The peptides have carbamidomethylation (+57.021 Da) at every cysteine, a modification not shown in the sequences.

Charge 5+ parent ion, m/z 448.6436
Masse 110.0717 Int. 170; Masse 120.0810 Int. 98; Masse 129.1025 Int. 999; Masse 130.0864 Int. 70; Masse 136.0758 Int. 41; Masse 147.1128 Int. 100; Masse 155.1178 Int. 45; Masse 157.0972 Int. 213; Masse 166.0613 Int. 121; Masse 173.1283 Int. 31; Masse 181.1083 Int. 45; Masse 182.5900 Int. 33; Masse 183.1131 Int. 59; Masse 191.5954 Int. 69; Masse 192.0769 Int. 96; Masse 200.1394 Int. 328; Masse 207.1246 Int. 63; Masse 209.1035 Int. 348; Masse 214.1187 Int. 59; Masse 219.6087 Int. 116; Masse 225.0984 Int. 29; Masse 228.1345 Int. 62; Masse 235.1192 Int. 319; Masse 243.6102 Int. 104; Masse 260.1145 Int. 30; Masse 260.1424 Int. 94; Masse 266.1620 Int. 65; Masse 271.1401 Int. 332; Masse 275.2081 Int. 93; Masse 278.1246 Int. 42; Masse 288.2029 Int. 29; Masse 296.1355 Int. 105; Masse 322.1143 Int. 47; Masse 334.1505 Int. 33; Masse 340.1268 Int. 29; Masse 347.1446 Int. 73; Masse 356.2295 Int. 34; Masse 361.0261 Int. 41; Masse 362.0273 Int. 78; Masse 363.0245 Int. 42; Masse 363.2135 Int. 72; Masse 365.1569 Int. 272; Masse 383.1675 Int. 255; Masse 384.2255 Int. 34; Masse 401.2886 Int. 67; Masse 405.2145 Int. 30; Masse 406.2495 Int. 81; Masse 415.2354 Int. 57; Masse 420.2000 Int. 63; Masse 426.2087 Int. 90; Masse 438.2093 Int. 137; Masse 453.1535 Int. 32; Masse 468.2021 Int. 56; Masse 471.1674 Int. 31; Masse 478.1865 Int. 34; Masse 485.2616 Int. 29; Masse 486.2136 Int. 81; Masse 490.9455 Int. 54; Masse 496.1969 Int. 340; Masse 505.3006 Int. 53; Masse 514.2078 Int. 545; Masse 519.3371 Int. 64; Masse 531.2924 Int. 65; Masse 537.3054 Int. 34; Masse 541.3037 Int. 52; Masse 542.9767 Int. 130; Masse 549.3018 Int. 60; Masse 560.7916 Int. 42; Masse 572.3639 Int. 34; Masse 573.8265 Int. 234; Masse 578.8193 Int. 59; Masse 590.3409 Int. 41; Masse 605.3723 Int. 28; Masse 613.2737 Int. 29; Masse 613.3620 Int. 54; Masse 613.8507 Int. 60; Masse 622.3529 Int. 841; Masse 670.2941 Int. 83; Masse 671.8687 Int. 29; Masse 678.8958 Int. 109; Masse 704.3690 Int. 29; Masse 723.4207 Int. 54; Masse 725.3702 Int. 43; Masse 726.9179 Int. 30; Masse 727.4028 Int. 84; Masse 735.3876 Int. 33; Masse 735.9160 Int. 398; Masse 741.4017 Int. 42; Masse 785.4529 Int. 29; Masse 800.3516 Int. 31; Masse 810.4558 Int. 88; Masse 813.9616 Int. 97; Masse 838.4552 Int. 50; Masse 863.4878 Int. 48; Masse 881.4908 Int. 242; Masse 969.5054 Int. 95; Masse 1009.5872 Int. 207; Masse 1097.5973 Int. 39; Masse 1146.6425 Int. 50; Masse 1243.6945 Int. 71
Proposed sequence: AHSSMVGVNLPHKASGFLMKK
Confidence: high
Molecular formula: C99H163N29O26S2
Mass error: +2.3 ppm
Matched intensity: 76%
Protein: Phosphoglycerate kinase 2 (PGK2, P07205)
Location: 172-192
Species: Homo sapiens
Observed mass: 2238.182 Da
Matched peaks:
147.1128 → y1
275.2081 → y2
406.2495 → y3
519.3371 → y4
723.4207 → y6
810.4558 → y7
881.4908 → y8
1009.5872 → y9
505.3006 → y9^2+
1146.6425 → y10
573.8265 → y10^2+
1243.6945 → y11
622.3529 → y11^2+
415.2354 → y11^3+
678.8958 → y12^2+
735.9160 → y13^2+
490.9455 → y13^3+
785.4529 → y14^2+
813.9616 → y15^2+
542.9767 → y15^3+
863.4878 → y16^2+
209.1035 → b2
296.1355 → b3
383.1675 → b4
514.2078 → b5
613.2737 → b6
670.2941 → b7
129.1025 → y1-H2O
130.0864 → y1-NH3
726.9179 → y13-H2O^2+
727.4028 → y13-NH3^2+
278.1246 → b3-H2O
365.1569 → b4-H2O
496.1969 → b5-H2O
181.1083 → a2
486.2136 → a5
157.0972 → int VG
200.1394 → int KA
207.1246 → int PH-CO
214.1187 → int VN
225.0984 → int HS
228.1345 → int NL
235.1192 → int PH
260.1424 → int MK
266.1620 → int HK
271.1401 → int GVN
363.2135 → int PHK
384.2255 → int GVNL
405.2145 → int SGFL
110.0717 → H immonium
120.0810 → F immonium

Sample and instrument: Sample species: Homo sapiens. Protein cleavage by trypsin. Fragment ions were generated by HCD.